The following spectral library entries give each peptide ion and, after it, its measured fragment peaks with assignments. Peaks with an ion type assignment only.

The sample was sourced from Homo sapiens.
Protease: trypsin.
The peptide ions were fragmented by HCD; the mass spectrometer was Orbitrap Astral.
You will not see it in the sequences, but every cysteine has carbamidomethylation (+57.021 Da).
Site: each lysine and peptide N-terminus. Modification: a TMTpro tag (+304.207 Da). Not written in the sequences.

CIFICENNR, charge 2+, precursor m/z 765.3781
<pre>
• (175.1196, 65) y1
• (272.1341, 28) y2-NH3
• (305.2148, 100) cleaved tag
• (421.1870, 41) internal FIC
• (437.2530, 23) a1
• (465.2475, 66) b1
• (532.2475, 33) y4
• (578.3297, 49) b2
• (675.2477, 30) y5-NH3
• (692.2744, 25) y5
• (725.3964, 83) b3
• (805.3577, 26) y6
• (838.4803, 62) b4
• (952.4234, 30) y7
• (998.5171, 25) b5
• (1065.5266, 28) y8
</pre>
Confidence in the match: 99%

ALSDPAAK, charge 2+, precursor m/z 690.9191
<pre>
• (305.2151, 77) cleaved tag
• (348.2556, 20) a1
• (376.2516, 100) b1
• (451.3229, 68) y1
• (489.3331, 37) b2
• (522.3555, 62) y2
• (548.3694, 34) a3
• (576.3644, 32) b3
• (593.3945, 18) y3
• (788.4569, 12) b5
• (892.5062, 15) y6
• (1005.5834, 14) y7
</pre>
Confidence in the match: 98%

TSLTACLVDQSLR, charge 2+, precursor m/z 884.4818
<pre>
• (175.1188, 66) y1
• (271.1752, 16) y2-NH3
• (305.2126, 18) cleaved tag
• (375.2363, 14) y3
• (406.2661, 11) b1
• (503.2936, 100) y4
• (601.2982, 10) y5-NH3
• (606.3728, 14) b3
• (618.3243, 39) y5
• (1265.6627, 9) b9
</pre>
Confidence in the match: 99%